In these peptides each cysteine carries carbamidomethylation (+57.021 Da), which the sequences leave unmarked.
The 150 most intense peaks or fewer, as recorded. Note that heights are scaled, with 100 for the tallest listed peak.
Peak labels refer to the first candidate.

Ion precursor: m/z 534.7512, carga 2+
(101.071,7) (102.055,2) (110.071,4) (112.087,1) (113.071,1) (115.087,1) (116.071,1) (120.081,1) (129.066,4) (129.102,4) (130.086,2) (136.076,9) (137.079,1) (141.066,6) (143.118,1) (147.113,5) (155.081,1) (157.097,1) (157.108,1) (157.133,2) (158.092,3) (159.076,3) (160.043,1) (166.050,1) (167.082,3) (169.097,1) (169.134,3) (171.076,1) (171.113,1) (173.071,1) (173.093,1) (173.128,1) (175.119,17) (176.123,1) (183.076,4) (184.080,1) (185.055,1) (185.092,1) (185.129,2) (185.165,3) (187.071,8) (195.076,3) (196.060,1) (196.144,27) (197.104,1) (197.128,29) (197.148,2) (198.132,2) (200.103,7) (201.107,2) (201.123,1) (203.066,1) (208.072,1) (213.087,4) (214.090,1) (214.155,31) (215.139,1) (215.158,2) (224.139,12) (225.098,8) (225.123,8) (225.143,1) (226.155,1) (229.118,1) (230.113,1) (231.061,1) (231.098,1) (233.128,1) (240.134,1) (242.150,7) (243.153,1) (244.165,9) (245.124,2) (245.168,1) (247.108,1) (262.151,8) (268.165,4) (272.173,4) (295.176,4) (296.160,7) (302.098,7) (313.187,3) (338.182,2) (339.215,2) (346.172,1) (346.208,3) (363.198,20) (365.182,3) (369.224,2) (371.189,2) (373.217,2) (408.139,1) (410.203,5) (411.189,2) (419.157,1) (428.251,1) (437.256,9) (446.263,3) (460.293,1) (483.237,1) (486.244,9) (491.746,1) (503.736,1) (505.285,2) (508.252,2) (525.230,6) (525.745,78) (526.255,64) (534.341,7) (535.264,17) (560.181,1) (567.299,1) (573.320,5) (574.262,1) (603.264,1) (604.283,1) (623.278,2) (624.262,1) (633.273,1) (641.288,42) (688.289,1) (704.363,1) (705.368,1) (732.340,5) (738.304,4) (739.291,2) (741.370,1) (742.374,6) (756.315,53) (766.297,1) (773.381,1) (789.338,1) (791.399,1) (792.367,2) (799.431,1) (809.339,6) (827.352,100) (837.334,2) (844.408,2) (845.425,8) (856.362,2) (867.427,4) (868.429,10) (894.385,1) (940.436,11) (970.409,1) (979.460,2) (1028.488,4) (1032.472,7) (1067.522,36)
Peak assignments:
mz,ion
827.352,y7
525.745,prec-H2O^2
756.315,y6
641.288,y5
214.155,a2
363.198,y3
175.119,y1
224.139,b2-H2O
940.436,y8
136.076,Imm-Y
262.151,y2
187.071,AD internal
225.123,b2-NH3
302.098,ADD internal
296.160,b3-NH3
242.150,b2
101.071,a1
809.339,y7-H2O
525.230,b5-H2O
410.203,b4-H2O
738.304,y6-H2O
295.176,b3-H2O
313.187,b3
159.076,AD-CO internal
158.092,y1-NH3
411.189,b4-NH3
157.133,LA-CO internal
215.158,a2 M+1
245.124,y2-NH3
185.129,LA internal
739.291,y6-NH3
508.252,y4-H2O
623.278,y5-H2O
346.172,y3-NH3
624.262,y5-NH3
112.087,Imm-R-NH3
231.061,DD internal
225.143,b2-H2O M+1
203.066,DD-CO internal
157.108,y1-H2O
137.079,Imm-Y M+1
176.123,y1 M+1
789.338,b7-H2O
894.385,b8
688.289,b6-H2O
243.153,b2 M+1
Peptide call: QLADDYTSR, 99%
Mods: none | Mass error: -0.5 ppm | Intensity explained: 54% | Cleavages seen: 7 of 8 | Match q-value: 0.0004

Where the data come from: Material from Nicotiana benthamiana was analysed. The sample: material: leaf nuclear fractions and isolated Cajal bodies; extract: fluorescence-activated sorted nuclei and particles, crosslink reversed; method: label-free, Orbitrap Exploris 480, top20 HCD; pooled peak list. Enzyme used for proteolysis: trypsin. Processing: isotope clusters collapsed and converted to charge 1; other peaks left as measured.